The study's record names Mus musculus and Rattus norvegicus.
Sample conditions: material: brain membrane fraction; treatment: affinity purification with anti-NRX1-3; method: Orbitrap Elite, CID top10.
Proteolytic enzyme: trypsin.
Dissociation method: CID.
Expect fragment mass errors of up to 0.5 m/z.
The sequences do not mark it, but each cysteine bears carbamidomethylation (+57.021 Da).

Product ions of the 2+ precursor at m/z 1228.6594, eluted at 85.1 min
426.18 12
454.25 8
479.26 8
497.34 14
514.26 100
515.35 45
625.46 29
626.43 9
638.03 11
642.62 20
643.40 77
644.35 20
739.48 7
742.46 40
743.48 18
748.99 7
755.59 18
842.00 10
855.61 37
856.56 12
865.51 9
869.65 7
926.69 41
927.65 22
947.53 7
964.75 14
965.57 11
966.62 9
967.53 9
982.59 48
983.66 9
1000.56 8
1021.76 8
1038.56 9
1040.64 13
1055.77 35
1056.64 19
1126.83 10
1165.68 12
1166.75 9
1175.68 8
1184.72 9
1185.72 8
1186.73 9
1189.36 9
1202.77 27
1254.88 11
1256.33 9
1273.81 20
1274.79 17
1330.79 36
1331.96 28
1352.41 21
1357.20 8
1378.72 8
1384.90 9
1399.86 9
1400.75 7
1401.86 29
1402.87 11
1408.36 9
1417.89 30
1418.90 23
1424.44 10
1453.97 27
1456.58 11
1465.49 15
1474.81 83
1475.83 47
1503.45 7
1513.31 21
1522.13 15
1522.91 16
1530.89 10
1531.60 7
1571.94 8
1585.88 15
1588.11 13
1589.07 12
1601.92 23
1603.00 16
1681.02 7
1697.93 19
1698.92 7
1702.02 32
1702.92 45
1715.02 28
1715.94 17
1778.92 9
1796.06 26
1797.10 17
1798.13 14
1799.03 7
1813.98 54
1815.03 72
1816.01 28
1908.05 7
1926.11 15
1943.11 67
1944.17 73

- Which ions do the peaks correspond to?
  514.26	y5+
643.40	y6+ +E
742.46	y7+ +V
855.61	y8+ +I
926.69	y9+ +A
1055.77	y10+ +E
1202.77	y11+ +F
1273.81	y12+ +A
1330.79	y13+ +G
1417.89	y14+ +S
1474.81	y15+ +G
1702.02	y17+ +NL
1815.03	y18+ +I
755.59	b8+
869.65	b9+ +N
982.59	b10+ +L
1126.83	b12+ +GS
1254.88	b14+ +GA
1401.86	b15+ +F
1530.89	b16+ +E
1601.92	b17+ +A
1715.02	b18+ +I
1813.98	b19+ +V
1943.11	b20+ +E
497.34	y5-NH3+
1184.72	y11-H2O+
1399.86	y14-H2O+
1021.76	b11-H2O+
1165.68	b13-H2O+
1384.90	b15-NH3+
1697.93	b18-NH3+
1796.06	b19-H2O+
1926.11	b20-NH3+
625.46	y6-H2O+ or b7-NH3+
515.35	y5+ isotope
644.35	y6+ isotope
743.48	y7+ isotope
856.56	y8+ isotope
927.65	y9+ isotope
983.66	b10+ isotope
1056.64	y10+ isotope
1166.75	b13-H2O+ isotope
1274.79	y12+ isotope
1331.96	y13+ isotope
1402.87	b15+ isotope
1418.90	y14+ isotope
1475.83	y15+ isotope
1603.00	b17+ isotope
1698.92	b18-NH3+ isotope
1715.94	b18+ isotope
1797.10	b19-H2O+ isotope
1816.01	y18+ isotope
1944.17	b20+ isotope

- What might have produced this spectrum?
  DGAVSLVINLGSGAFEAIVEPVNGK
Estimated confidence: almost certain

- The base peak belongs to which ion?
  Peak m/z 514.26 -> y5+: the last 5 residues (PVNGK), charge 1+.

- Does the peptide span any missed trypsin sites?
  No, none.